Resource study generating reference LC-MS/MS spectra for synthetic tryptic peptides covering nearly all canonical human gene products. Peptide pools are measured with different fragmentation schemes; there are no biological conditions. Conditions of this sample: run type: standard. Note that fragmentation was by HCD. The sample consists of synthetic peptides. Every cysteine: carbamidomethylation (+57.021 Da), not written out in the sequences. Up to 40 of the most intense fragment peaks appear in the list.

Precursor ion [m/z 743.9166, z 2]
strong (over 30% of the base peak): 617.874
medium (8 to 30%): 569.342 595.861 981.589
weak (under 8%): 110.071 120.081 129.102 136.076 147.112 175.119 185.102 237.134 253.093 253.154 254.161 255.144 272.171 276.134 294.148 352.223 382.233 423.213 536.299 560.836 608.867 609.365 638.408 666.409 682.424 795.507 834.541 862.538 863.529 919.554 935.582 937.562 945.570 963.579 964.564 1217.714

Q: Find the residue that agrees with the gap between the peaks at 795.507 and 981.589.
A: The interval measures 186.082 and matches tryptophan (W), residue mass 186.079.

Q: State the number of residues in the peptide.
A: Length: 12 residues.

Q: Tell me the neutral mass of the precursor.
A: 1485.819 Da, from (m/z − 1.00728) × 2.

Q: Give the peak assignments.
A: 175.119 is y1 +R | 272.171 is y2 +P | 569.342 is y5 +PVT | 682.424 is y6 +L | 795.507 is y7 +L | 981.589 is y8 +W | 617.874 is y10++ +PR | 253.093 is b2 +HD | 254.161 is y2-H2O | 255.144 is y2-NH3 | 963.579 is y8-H2O | 964.564 is y8-NH3 | 560.836 is y9-NH3++ | 1217.714 is y10-NH3 | 608.867 is y10-H2O++ | 609.365 is y10-NH3++ | 666.409 is int. PRWLL | 110.071 is immonium H

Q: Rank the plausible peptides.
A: HDPRWLLPVTPR
Est. probability: 99%
Other contenders: none found

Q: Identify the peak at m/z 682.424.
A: m/z 682.424 represents y6, namely the last 6 residues (LPVTPR), charge 1+.